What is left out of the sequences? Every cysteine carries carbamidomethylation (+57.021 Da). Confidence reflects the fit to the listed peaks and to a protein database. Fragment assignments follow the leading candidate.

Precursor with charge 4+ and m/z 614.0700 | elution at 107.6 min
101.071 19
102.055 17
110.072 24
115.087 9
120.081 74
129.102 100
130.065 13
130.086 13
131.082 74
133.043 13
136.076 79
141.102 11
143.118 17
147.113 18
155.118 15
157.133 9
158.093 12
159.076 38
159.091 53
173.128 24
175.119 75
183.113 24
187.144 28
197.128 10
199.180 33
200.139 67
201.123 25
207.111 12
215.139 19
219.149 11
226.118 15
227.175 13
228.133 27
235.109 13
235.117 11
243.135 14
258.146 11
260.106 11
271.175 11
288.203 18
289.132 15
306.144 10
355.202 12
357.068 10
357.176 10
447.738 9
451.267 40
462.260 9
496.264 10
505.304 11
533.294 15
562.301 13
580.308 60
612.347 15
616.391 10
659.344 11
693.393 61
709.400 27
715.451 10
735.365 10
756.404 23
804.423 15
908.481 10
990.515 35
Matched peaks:
y1	175.12
y2	288.20
y3	451.27
y4	580.31
y5	693.39
y7	908.48
b2	159.08
b3	258.15
y1-NH3	158.09
y2-NH3	271.18
y4-H2O	562.30
y6-NH3	804.42
a2	131.08
imm Q	101.07
imm E	102.06
imm C(cam)	133.04
imm Y	136.08
Top hit: SAVCKLDSVNKDLNSQLEYLR with an M+1 precursor
Confidence: 90%
PTMs: only the fixed ones; Calculated mass: 2451.2428 Da; Matched intensity: 37%; Organism: Homo sapiens; Observed mass: 2452.251 Da (M+1 peak); Order taken from the database: S1-A2, C4-N14, S15-Q16

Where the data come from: The sample material stems from Homo sapiens. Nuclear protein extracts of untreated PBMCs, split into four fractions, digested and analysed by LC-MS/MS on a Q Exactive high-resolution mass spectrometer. Digestion protease: trypsin. Fragmentation technique: HCD.